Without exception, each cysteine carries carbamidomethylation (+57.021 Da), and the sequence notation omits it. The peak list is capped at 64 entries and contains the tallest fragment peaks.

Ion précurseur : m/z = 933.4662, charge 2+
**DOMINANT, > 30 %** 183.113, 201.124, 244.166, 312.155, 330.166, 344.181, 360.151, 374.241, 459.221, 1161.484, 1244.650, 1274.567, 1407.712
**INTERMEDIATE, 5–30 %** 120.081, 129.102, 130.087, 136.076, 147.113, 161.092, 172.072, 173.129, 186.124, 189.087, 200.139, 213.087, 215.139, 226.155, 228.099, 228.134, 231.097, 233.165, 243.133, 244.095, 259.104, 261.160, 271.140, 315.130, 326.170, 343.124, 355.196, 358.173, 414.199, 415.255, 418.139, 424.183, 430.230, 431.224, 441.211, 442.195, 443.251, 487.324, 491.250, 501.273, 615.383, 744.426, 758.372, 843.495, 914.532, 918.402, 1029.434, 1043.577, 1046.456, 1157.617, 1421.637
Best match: TSGNVYSNEAVEQLNIK 99%
Chemical formula: C79H128N22O30 | Mass error: +0.6 ppm | Share of listed intensity explained: 38% | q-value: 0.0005 | From protein: RING-type E3 ubiquitin-protein ligase PPIL2 (LOC118267012, A0A2H1WWG3) | Location: 124-140 | Organism: Spodoptera frugiperda
Assignments: 129.102 is y1-H2O, 130.087 is y1-NH3, 136.076 is imm. Y, 147.113 is y1, 161.092 is a2, 189.087 is b2, 228.099 is b3-H2O, 259.104 is SGN internal, 271.140 is GNV internal, 315.130 is NEA internal, 343.124 is b4-NH3, 358.173 is SGNV internal, 360.151 is b4, 374.241 is y3, 414.199 is NEAV internal, 431.224 is a5, 441.211 is b5-H2O, 442.195 is b5-NH3, 459.221 is b5, 487.324 is y4, 615.383 is y5, 744.426 is y6, 843.495 is y7, 914.532 is y8, 1043.577 is y9, 1157.617 is y10, 1244.650 is y11, 1407.712 is y12

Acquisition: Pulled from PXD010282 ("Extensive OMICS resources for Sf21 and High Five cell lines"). The study covers Spodoptera frugiperda and Trichoplusia ni. The sample: strain: Sf21; material: cells; extract: tryptic peptides, high pH reversed-phase prefractionated; method: MaxQuant Andromeda peak list, HCD FTMS. enzyme=trypsin. Fragments with a clear isotope pattern were recalculated as singly charged ions.